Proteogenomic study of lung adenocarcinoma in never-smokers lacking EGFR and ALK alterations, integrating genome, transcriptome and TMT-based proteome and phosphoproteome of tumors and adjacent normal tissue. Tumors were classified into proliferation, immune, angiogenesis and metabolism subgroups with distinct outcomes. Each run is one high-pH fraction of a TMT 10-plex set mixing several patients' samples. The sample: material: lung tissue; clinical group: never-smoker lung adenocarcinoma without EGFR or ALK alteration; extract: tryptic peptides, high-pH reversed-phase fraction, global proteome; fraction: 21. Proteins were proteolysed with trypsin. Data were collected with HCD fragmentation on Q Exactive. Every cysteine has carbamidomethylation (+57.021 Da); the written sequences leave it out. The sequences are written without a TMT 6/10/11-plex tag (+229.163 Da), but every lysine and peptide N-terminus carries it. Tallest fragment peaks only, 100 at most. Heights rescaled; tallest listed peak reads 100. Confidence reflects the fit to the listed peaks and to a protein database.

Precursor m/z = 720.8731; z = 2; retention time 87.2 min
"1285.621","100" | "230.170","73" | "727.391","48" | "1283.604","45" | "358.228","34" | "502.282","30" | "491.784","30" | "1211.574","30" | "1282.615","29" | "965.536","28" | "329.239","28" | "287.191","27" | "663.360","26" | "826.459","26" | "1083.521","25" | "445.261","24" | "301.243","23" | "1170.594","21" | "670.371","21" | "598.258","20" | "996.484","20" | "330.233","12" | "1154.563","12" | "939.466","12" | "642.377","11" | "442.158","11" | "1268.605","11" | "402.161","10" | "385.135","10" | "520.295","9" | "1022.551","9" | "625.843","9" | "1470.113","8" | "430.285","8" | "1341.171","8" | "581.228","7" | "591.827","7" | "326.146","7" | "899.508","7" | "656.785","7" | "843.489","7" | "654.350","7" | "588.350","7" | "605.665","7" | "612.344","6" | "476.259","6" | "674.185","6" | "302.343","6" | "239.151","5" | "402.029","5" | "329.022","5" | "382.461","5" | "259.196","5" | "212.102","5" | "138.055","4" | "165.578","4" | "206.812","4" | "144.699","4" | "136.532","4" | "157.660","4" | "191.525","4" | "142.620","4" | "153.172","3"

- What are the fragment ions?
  {"tag ion": 230.17, "b7": 727.39, "b2": 358.23, "b4": 502.28, "b9 2+": 491.78, "b9-NH3": 965.54, "b1": 287.19, "b8": 826.46, "y12": 1083.52, "b3": 445.26, "b6": 670.37, "y6-NH3": 598.26, "y11": 996.48, "a2": 330.23, "y13": 1154.56, "y10": 939.47, "a6": 642.38, "y5-NH3": 442.16, "y4": 402.16, "y4-NH3": 385.14, "b10 2+": 520.30, "b10-NH3": 1022.55, "b12 2+": 625.84, "internal GPNG": 326.15, "b13 2+": 654.35, "a1": 259.20, "internal PN": 212.10}

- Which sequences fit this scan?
  GASGPAGVRGPNGD
ID confidence: confident

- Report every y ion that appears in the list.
  y4, y10, y11, y12 and y13.

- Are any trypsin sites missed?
  1 skipped, after R9.

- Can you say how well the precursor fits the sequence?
  theoretical_mz=720.8733; error=-0.2 ppm.

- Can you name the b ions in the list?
  b1, b2, b3, b4, b6, b7, b8, b9, b10, b12 and b13.